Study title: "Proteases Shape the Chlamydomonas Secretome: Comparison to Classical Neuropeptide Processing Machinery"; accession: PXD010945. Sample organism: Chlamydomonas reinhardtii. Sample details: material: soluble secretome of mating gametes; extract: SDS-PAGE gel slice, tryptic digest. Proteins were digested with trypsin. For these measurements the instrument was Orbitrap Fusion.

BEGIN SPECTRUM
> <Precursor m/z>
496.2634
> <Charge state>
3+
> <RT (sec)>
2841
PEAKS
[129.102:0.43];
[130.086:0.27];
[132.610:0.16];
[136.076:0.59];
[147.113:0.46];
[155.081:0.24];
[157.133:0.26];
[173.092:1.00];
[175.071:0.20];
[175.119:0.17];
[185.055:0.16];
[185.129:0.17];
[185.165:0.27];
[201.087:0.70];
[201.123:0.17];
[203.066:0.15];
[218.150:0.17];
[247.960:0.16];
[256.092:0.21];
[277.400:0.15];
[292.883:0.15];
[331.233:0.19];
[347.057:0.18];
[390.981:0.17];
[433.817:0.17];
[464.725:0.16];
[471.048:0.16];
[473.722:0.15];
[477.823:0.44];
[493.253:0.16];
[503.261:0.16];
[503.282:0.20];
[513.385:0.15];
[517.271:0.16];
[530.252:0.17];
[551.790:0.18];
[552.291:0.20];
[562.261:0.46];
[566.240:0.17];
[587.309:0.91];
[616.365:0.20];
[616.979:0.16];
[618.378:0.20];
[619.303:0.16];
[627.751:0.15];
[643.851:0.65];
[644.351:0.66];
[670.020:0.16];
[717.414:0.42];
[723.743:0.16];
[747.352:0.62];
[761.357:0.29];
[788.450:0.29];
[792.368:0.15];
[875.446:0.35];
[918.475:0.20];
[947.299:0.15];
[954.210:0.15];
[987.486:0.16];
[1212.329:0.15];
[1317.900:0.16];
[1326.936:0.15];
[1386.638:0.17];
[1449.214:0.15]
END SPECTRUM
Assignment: AELAVQKGEDDLAK - very high, 99%
Mods: none
Formula: C63H107N17O24
Monoisotopic mass: 1485.7675 Da
Precursor mass error: +0.6 ppm
Matched intensity: 42%
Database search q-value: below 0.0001
Source protein: Chloroplast vesicle-inducing protein in plastids 1 (CHLRE_13g583550v5, Q66YD0)
Protein positions: 112-125
Species: Chlamydomonas reinhardtii
Neutral mass: 1485.768 Da
Order not shown by the fragments: A1-E2, V5-Q6, G8-D11
Assigned peaks:
- 173.092: a2
- 587.309: y11++
- 201.087: b2
- 644.351: y12++ isotope
- 643.851: y12++
- 747.352: y7
- 147.113: y1
- 129.102: y1-H2O
- 875.446: y8
- 130.086: y1-NH3
- 552.291: y10++ isotope
- 331.233: y3
- 551.790: y10++
- 218.150: y2
- 201.123: y2-NH3
- 493.253: y9-H2O++